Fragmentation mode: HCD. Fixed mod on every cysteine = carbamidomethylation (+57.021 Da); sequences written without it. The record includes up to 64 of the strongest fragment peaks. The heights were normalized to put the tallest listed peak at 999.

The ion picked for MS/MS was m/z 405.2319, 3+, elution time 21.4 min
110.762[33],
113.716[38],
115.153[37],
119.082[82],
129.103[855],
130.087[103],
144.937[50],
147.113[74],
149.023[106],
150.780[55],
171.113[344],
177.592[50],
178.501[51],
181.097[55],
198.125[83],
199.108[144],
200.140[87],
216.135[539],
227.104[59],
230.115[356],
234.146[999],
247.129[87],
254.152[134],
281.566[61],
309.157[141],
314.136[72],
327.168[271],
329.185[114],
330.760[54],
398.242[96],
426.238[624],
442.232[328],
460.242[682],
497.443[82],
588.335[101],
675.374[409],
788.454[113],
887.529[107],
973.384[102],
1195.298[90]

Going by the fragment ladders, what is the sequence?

Neutral mass 1212.674 Da (precursor m/z 405.2319, 3+).

y series, read from the C-terminus, beginning at water plus a proton (19.018):
y1 147.113: +128.095 = K
y2 234.146: +87.033 = S
y4 460.242: +226.096 = perhaps E + P (order unknown)
y5 588.335: +128.093 = K
y6 675.374: +87.039 = S
y7 788.454: +113.080 = L/I
y8 887.529: +99.075 = V
MH+ - last y ion: 326.15 = a stretch of undetermined residues

With a proton (1.007) as the starting point, the b ladder from the N-terminus reads:
b2 199.108: +198.101 = perhaps P + T (order unknown)
b3 327.168: +128.060 = Q
b4 426.238: +99.070 = V

Combined: [198.101 Da]QVLSK[226.096 Da]SK. These steps give only the mass of each gap. Mass does not tell L from I, so L stands for either.

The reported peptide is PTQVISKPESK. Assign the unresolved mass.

Gap 198.101 -> PT (198.100)
Gap 226.096 -> PE (226.095)
Total: 1212.671 Da calculated, 1212.674 Da from the precursor.

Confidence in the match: very high, 99%
Fragment matches:
129.103  y1-H2O
130.087  y1-NH3
147.113  y1
171.113  a2
181.097  b2-H2O
199.108  b2
216.135  y2-H2O
227.104  int. PE
230.115  int. TQ
234.146  y2
309.157  b3-H2O
314.136  int. PES
327.168  b3
329.185  y6-H2O 2+
398.242  a4
426.238  b4
442.232  y4-H2O
460.242  y4
588.335  y5
675.374  y6
788.454  y7
887.529  y8